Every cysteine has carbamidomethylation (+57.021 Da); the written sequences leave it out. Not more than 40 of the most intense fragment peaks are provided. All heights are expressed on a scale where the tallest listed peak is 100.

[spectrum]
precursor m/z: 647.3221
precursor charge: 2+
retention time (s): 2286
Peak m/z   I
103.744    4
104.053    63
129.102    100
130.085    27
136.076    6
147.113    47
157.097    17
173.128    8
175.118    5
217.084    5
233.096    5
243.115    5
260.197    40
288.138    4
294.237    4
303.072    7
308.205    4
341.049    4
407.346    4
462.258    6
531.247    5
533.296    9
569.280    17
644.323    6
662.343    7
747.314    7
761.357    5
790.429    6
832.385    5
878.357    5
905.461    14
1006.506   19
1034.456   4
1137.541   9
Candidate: GVMTDKEASDLK
Reliability: confident
Mods: none
Elemental formula: C53H92N14O21S
Theoretical neutral mass: 1292.6282 Da
Error: +1.1 ppm
Backbone bonds with an ion: 9 of 11
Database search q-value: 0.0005
Order taken from the database: G1-V2, S9-D10
Ion assignments:
- M immonium, 104.05
- a2, 129.10
- y1-NH3, 130.09
- y1, 147.11
- b2, 157.10
- int(TD), 217.08
- int(MT), 233.10
- y2, 260.20
- b3, 288.14
- y4, 462.26
- y5, 533.30
- y10(2+), 569.28
- y6-H2O, 644.32
- y6, 662.34
- b7, 761.36
- y7, 790.43
- b8, 832.39
- y8, 905.46
- y9, 1006.51
- b10, 1034.46
- y10, 1137.54

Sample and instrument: Recorded for this sample: organism: human gut metagenome; material: feces. The proteins had been digested by trypsin. The peptides were measured on Q Exactive HF.